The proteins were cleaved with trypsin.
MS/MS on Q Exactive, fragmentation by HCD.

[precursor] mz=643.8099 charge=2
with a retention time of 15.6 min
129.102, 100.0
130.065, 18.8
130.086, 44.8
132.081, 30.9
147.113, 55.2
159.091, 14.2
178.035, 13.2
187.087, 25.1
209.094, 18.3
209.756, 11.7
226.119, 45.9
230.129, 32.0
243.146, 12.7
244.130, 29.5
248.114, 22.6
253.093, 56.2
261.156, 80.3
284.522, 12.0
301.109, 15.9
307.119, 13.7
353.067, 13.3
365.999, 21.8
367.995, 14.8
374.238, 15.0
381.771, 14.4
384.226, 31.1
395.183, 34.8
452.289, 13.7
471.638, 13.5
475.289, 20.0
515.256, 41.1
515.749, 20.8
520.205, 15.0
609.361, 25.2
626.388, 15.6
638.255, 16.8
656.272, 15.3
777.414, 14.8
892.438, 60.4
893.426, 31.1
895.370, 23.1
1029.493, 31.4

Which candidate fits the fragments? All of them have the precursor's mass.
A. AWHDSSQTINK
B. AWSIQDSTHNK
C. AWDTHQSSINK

Pick A, AWHDSSQTINK. Series b and y, matched ions: 9 for A, 4 for B and 5 for C.

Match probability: 0.99
Marked peaks: y1-18 at 129.102, y1-17 at 130.086, y1 at 147.113, W immonium at 159.091, a2 at 230.129, y2-18 at 243.146, y2-17 at 244.130, HD internal at 253.093, y2 at 261.156, y3 at 374.238, b3 at 395.183, y4 at 475.289, y9^2+ at 515.256, y7 at 777.414, y8 at 892.438, b8-18 at 895.370, y9 at 1029.493